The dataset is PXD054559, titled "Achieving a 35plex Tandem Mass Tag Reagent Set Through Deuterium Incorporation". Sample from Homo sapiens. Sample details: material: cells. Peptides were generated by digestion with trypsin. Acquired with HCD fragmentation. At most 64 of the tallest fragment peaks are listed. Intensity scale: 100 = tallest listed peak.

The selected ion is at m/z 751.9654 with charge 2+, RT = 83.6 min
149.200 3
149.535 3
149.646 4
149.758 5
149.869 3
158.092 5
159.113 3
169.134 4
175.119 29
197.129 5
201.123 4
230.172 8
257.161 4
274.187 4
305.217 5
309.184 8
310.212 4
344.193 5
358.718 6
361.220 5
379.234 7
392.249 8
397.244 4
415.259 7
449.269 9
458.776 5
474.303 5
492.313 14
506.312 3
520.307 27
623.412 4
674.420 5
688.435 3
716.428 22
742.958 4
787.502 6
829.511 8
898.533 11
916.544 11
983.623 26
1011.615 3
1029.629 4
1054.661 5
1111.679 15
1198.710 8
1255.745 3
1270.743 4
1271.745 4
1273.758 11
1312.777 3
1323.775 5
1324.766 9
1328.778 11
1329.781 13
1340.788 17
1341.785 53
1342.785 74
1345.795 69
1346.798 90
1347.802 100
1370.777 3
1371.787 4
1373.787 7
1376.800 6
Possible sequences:
1) (+304.21)-SGAPVLSLLSVR, probability 99%
Elemental formula: C61[13C]7H120N16[15N]2O19
Calculated mass: 1501.9153 Da
Matched intensity: 31%
Observed mass: 1501.916 Da
What each peak is:
175.119: y_1
274.187: y_2
361.220: y_3
474.303: y_4
674.420: y_6
787.502: y_7
983.623: y_9
492.313: y_9^2+
1054.661: y_10
1111.679: y_11
392.249: b_1
449.269: b_2
520.307: b_3
716.428: b_5
829.511: b_6
916.544: b_7
1029.629: b_8
158.092: y_1-NH3
257.161: y_2-NH3
344.193: y_3-NH3
898.533: b_7-H2O
1011.615: b_8-H2O
688.435: a_5
742.958: parent-H2O^2+
310.212: internal-PVL
397.244: internal-PVLS
623.412: internal-PVLSLL
305.217: intact tag